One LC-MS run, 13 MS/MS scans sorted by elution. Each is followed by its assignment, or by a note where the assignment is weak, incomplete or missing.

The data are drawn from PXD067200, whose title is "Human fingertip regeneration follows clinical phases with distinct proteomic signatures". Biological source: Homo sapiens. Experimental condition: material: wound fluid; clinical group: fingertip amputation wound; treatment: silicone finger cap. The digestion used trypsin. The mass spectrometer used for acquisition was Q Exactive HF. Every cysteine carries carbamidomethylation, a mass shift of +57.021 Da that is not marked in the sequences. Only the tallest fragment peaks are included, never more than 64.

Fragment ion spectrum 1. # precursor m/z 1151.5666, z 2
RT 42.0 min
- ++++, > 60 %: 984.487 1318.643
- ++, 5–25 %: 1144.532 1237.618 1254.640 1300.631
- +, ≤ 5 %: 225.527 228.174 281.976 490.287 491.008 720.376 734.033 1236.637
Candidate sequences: unidentified

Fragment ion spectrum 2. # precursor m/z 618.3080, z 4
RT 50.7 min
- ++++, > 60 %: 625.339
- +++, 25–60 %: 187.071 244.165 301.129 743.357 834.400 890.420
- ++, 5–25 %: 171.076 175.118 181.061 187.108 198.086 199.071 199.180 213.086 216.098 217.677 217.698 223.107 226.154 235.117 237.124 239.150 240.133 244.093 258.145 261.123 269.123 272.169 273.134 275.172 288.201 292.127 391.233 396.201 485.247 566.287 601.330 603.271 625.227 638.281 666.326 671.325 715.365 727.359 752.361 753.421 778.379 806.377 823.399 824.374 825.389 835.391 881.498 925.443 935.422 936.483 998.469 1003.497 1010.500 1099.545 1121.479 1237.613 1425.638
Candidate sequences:
1) ASQSVSSSYLTWYQQKPGQAPR via the M+1 peak: 45%
2) ASQSVSSSYLTWYQ[Deamidated]QKPGQAPR: 10%
Peak labels (first sequence): y1 175.12, y2 272.17, y6 625.34, y8 881.50, y17^3 666.33, b20^2 1099.55, b3-H2O 269.12

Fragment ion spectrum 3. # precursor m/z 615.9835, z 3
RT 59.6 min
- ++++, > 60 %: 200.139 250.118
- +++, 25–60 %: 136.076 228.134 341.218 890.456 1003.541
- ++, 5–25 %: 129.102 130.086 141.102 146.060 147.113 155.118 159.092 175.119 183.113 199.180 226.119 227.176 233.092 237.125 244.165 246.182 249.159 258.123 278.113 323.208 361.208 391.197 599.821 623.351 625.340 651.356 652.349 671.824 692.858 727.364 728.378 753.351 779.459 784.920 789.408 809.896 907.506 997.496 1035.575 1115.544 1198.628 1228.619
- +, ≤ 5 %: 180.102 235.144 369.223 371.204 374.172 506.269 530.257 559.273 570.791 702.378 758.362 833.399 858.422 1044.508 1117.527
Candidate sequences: unknown

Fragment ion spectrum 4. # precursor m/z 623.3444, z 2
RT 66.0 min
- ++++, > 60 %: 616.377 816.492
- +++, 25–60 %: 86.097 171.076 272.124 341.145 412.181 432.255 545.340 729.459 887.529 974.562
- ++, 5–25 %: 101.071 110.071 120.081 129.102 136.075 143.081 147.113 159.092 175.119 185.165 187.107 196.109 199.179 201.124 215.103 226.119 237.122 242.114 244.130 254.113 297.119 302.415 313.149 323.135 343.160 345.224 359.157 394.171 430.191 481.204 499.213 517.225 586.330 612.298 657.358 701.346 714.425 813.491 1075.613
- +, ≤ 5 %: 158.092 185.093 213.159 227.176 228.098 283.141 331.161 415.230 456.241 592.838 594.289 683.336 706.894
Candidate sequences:
1) [Delta:H(2)C(2)]-SGTSASLAISGLR: 85%
Calculated mass: 1244.6725 Da
Peak labels: y1 175.12, y3 345.22, y4 432.26, y5 545.34, y6 616.38, y7 729.46, y8 816.49, y9 887.53, y10 974.56, y11 1075.61, b2 171.08, b3 272.12, b4 359.16, b5 430.19, b6 517.23, b8 701.35, y1-NH3 158.09, y4-NH3 415.23, b3-H2O 254.11, b4-H2O 341.15, b5-H2O 412.18, b6-H2O 499.21, b7-H2O 612.30, b8-H2O 683.34, a2 143.08, a3 244.13, a4 331.16, internal SL 201.12, Imm-L/I 86.10

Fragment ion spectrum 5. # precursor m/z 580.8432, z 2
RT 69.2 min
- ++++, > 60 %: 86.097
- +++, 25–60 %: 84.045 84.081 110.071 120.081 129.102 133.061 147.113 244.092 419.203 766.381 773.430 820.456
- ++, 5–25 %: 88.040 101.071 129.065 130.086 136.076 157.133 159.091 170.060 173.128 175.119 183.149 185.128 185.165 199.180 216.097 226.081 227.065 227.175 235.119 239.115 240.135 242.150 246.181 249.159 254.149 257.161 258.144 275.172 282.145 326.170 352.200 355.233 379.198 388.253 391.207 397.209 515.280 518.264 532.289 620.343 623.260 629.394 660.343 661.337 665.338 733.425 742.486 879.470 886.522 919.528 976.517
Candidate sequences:
1) RFLS[Formyl]QLIQK: 60%
2) [Formyl]-RFLSQLIQK: 25%
Peak labels (first sequence): y1 147.11, y2 275.17, y3 388.25, y5 629.39, b4 532.29, b5 660.34, b6 773.43, b7 886.52, y1-H2O 129.10, y1-NH3 130.09, y2-H2O 257.16, y2-NH3 258.14, internal QLI 355.23, Imm-Q-NH3 84.05, Imm-K-NH3 84.08, Imm-L/I 86.10, Imm-Q 101.07, Imm-F 120.08

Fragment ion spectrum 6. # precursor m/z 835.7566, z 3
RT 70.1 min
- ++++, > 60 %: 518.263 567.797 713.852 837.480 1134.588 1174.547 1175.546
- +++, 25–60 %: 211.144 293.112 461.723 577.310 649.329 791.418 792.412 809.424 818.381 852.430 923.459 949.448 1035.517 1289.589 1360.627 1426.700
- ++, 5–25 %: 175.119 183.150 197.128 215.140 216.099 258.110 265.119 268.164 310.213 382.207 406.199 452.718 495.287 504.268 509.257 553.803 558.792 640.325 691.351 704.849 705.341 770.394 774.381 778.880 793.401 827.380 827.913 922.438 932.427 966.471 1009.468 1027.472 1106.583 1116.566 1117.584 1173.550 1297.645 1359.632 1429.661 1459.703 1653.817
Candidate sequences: none found

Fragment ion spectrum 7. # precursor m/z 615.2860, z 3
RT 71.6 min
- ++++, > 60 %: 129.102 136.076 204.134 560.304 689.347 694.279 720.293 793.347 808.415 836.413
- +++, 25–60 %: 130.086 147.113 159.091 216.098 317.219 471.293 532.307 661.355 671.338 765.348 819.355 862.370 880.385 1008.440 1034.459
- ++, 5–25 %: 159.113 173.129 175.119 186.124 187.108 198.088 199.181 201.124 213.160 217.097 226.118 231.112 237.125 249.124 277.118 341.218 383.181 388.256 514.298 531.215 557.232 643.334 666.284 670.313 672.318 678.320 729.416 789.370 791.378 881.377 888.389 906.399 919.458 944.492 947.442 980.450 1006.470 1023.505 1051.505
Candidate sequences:
1) DSGRDYVSQFEGS[Formyl]ALGK: 85%
Calculated mass: 1842.8384 Da
Peak labels: y1 147.11, y2 204.13, y3 317.22, y3^2 159.11, y4 388.26, y6 560.30, y7 689.35, y8 836.41, y10 1051.51, b5 531.22, b6 694.28, b7 793.35, b8 880.39, b9 1008.44, y1-H2O 129.10, y1-NH3 130.09, y2-H2O 186.12, y2-NH3 187.11, y7-H2O 671.34, y7-NH3 672.32, y9-NH3 947.44, b8-H2O 862.37, b13-NH3^2 720.29, a6 666.28, a9 980.45, internal SQ-H2O 198.09, internal SQ 216.10, internal FE-CO 249.12, internal FE 277.12, Imm-Y 136.08

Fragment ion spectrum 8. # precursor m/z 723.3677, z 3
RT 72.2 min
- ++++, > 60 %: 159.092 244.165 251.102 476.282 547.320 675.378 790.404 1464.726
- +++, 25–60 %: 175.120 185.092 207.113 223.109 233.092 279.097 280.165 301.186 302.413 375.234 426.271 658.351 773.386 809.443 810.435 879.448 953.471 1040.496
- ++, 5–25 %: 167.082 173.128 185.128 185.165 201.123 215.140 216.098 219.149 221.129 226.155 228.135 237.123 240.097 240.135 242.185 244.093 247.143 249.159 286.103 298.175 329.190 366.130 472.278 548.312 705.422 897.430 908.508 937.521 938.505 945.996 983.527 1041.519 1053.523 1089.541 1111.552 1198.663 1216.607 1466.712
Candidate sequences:
1) YDPSLKPLS[Formyl]VSYDQATSLR: 55%
2) YDPS[Formyl]LKPLSVSYDQATSLR: 15%
3) YDPSLK[Formyl]PLSVSYDQATSLR: 5%
Peak labels (first sequence): y1 175.12, y3 375.23, y4 476.28, y5 547.32, y6 675.38, y7 790.40, y8 953.47, y9 1040.50, y13 1464.73, b2 279.10, b16^2 897.43, y6-NH3 658.35, y6-H2O^2 329.19, a2 251.10, internal PSL-H2O 280.17, internal PSL 298.18, internal SYD 366.13, internal PSLK 426.27

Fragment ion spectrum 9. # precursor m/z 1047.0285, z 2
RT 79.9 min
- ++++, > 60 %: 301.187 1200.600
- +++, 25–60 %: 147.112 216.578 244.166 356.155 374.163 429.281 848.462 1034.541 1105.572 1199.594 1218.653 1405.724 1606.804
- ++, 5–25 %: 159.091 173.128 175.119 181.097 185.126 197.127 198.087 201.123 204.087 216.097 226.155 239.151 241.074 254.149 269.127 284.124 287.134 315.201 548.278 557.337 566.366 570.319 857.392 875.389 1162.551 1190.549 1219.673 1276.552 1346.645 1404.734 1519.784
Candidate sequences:
1) ASQSISS[Formyl]WLAWYQQKPGK: 80%
2) ASQSIS[Formyl]SWLAWYQQKPGK: 10%
Peak labels (first sequence): y1 147.11, y3 301.19, y4 429.28, y5 557.34, y7 848.46, y8 1034.54, y9 1105.57, y10 1218.65, y11 1404.73, y12 1519.78, y13 1606.80, b3 287.13, b4 374.16, b8 875.39, b3-H2O 269.13, b4-H2O 356.16, b8-H2O 857.39, internal SI-CO 173.13, internal LA 185.13, internal SQ-H2O 198.09, internal SI 201.12, internal SQ 216.10, internal KP 226.16, internal YQQK 548.28, Imm-W 159.09

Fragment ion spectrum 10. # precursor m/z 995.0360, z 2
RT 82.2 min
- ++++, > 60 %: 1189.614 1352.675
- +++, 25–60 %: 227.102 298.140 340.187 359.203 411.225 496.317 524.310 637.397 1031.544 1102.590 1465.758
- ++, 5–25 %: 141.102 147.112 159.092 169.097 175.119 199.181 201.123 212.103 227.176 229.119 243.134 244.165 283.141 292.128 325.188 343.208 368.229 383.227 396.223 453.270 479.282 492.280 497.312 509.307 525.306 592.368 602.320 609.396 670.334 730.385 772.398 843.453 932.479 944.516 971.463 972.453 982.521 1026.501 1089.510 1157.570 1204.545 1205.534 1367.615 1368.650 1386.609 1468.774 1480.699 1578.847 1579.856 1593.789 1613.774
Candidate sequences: none found

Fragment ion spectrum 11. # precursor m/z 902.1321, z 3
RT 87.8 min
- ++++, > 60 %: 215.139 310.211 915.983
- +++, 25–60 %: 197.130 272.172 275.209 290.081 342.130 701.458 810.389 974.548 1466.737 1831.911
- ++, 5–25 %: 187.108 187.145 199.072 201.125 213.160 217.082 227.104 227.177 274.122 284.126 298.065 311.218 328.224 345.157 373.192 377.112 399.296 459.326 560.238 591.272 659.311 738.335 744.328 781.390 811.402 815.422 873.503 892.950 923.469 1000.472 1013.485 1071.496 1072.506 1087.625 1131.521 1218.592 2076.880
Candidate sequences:
1) LTLVCESAPGPITM[Dioxidation]DLTGDLEALKK: 35%
Peak labels: y2 275.21, y4 459.33, y6 701.46, y8 873.50, y9 974.55, y10 1087.63, y13 1466.74, y17^2 915.98, b2 215.14, b3 328.22, b17 1831.91, b2-H2O 197.13, b3-H2O 310.21, a2 187.15, internal ES-H2O 199.07, internal LV 213.16, internal ES 217.08, internal CE 290.08, internal LVC 373.19, internal CES 377.11

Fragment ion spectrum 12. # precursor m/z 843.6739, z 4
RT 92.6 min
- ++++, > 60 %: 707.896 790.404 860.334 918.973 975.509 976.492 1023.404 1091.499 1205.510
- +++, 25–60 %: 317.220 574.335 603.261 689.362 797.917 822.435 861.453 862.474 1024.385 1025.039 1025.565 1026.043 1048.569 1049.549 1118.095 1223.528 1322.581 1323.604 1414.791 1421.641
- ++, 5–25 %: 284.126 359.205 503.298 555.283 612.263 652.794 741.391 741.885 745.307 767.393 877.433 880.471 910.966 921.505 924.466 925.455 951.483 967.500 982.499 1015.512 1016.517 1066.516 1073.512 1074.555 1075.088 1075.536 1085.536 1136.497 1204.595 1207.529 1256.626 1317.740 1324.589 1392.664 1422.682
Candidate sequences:
1) RMPCAEDYLSVVLNQLCVLHEK[Trimethyl]TPVSDR: 35%
Peak labels: y12^2 741.89, y14^2 862.47, y17^2 1025.57, y18^2 1075.09, b6 745.31, b7 860.33, b8 1023.40, b9 1136.50, b10 1223.53, b10^2 612.26, b11 1322.58, b12 1421.64, b27^3 1066.52, y5-H2O 555.28, y15-NH3^2 910.97, y16-NH3^2 967.50, b10-H2O 1205.51, b10-H2O^2 603.26, b11-H2O^2 652.79

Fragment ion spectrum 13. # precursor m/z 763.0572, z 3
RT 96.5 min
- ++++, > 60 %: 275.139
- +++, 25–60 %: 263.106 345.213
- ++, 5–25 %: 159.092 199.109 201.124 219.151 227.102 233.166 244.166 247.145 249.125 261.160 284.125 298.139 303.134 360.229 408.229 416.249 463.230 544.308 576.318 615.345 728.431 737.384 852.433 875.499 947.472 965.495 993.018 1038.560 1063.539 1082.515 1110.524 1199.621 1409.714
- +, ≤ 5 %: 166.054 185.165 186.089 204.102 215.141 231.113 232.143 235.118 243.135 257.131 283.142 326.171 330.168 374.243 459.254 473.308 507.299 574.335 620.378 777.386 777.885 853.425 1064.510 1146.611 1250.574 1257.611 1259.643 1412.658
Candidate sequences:
1) [Delta:H(2)C(2)]-EFPEVHLGQWYFIAGAAPTK: 90%
Calculated mass: 2286.1473 Da
Peak labels: y3 345.21, y4 416.25, y6 544.31, y7 615.35, y8 728.43, y9 875.50, y10 1038.56, y13 1409.71, y18^2 993.02, b2 303.13, b11 1412.66, a2 275.14, internal GQ 186.09, internal PT 199.11, internal PE 227.10, internal FI-CO 233.17, internal FI 261.16, internal PEV 326.17, internal PEVH 463.23, Imm-W 159.09